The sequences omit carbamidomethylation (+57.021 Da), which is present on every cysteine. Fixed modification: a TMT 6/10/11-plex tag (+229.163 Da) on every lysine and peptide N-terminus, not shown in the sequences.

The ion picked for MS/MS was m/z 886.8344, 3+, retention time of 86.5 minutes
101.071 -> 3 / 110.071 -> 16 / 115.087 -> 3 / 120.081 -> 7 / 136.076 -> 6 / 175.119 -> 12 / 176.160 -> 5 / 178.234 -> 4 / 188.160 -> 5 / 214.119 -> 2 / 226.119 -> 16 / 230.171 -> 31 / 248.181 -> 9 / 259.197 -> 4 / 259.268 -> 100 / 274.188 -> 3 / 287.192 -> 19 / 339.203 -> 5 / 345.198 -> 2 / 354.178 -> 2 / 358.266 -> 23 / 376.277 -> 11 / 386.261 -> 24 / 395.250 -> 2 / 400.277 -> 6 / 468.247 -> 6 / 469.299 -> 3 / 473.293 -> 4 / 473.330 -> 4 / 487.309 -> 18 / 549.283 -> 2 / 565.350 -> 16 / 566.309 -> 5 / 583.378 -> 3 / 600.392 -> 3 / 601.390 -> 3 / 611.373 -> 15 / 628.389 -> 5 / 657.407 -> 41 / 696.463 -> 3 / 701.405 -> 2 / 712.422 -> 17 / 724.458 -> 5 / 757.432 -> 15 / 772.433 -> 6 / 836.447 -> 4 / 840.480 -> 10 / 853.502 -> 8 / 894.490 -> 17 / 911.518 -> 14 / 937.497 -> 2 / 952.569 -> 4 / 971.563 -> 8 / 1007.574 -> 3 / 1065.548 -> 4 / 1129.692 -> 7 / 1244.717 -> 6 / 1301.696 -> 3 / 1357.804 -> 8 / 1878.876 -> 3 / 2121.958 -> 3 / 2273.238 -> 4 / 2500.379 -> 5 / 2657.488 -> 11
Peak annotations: 657.407 = y6, 230.171 = cleaved tag, 386.261 = b2, 358.266 = a2, 287.192 = b1, 894.490 = y14-H2O 2+, 565.350 = y8 2+, 611.373 = b4, 175.119 = y1, 1357.804 = y10, 853.502 = b6, 1129.692 = y8, 120.081 = F immonium, 1244.717 = y9, 468.247 = internal PQIE, 772.433 = y7, 724.458 = b5, 339.203 = internal PQI, 952.569 = b7, 259.197 = a1, 2273.238 = y18, 274.188 = y2, 1301.696 = b10, 101.071 = Q immonium, 696.463 = a5, 583.378 = a4, 701.405 = internal DIDK
Proposed sequence: GVPQIEVSFDIDKN(+0.98)GIVNVR [confident]
PTMs: deamidation on N14; Chemical formula: C113[13C]8H198N28[15N]2O36; Theoretical neutral mass: 2657.4794 Da; Precursor error: +0.7 ppm; Share of listed intensity explained: 46%; Cleavages seen: 13 of 19; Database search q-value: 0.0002; Taxon: Bacillus subtilis; Observed mass: 2657.481 Da; Residues whose order the peaks leave open: P3-Q4, S8-D10, G15-N18

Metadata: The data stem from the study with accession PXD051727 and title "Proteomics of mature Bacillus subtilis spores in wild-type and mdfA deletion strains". Species: Bacillus subtilis PY79. Conditions of this sample: strain: PY79; material: mature spores; extract: high pH reversed-phase peptide fraction; fraction: 4. Digestion was done with trypsin. Spectra from Orbitrap Fusion.